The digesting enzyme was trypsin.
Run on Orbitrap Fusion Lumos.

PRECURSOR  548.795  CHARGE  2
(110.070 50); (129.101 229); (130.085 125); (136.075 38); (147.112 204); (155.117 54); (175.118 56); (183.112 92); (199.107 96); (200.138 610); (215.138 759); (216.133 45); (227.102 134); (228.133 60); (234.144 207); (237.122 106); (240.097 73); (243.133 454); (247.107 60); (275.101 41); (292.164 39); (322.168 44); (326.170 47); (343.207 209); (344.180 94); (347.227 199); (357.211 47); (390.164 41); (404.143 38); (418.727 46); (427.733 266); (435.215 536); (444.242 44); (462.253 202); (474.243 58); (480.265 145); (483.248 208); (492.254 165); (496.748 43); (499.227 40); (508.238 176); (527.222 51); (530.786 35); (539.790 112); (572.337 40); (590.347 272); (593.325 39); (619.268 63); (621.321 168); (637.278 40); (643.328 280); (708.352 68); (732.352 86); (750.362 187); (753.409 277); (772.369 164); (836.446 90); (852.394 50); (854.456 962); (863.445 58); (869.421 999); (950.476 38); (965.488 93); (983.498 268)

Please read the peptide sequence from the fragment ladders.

Precursor m/z 548.795 at 2+ works out to 1095.575 Da neutral mass.

y series from the C-terminal end, starting value H2O + H+ (19.018):
y1 147.112: +128.094 = K
y2 234.144: +87.032 = S
y3 347.227: +113.083 = L/I
y4 462.253: +115.026 = D
y5 590.347: +128.094 = K
y6 753.409: +163.062 = Y
y7 854.456: +101.047 = T
y8 983.498: +129.042 = E
From: last y ion; to: whole peptide (MH+); difference: 113.08 = L/I

Starting from a proton (1.007), the b series reads from the N-terminus:
b2 243.133: +242.126 = a gap that fits E + L/I, or K + N (order open)
b3 344.180: +101.047 = T
b 750.362: +406.182 = an unassigned stretch
b 863.445: +113.083 = L/I
b 950.476: +87.031 = S
Remaining mass between the last b ion and MH+ - H2O: 128.10 = K

With a calculated mass of 1095.581 Da, LETYKDISK is the matched peptide. Caveat: nothing in these steps tells L from I.

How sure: 99%
Interpreted peaks:
mz,ion
129.101,y1-H2O+
130.085,y1-NH3+
136.075,imm(Y)
147.112,y1+
215.138,a2+
216.133,y2-H2O+
234.144,y2+
243.133,b2+
292.164,internal-YK
326.170,b3-H2O+
344.180,b3+
347.227,y3+
357.211,internal-KDI
418.727,y7-H2O++
427.733,y7++
444.242,y4-H2O+
462.253,y4+
483.248,y8-H2O++
492.254,y8++
508.238,internal-TYKD
539.790,p-H2O++
572.337,y5-H2O+
590.347,y5+
732.352,b6-H2O+
750.362,b6+
753.409,y6+
836.446,y7-H2O+
854.456,y7+
863.445,b7+
950.476,b8+
965.488,y8-H2O+
983.498,y8+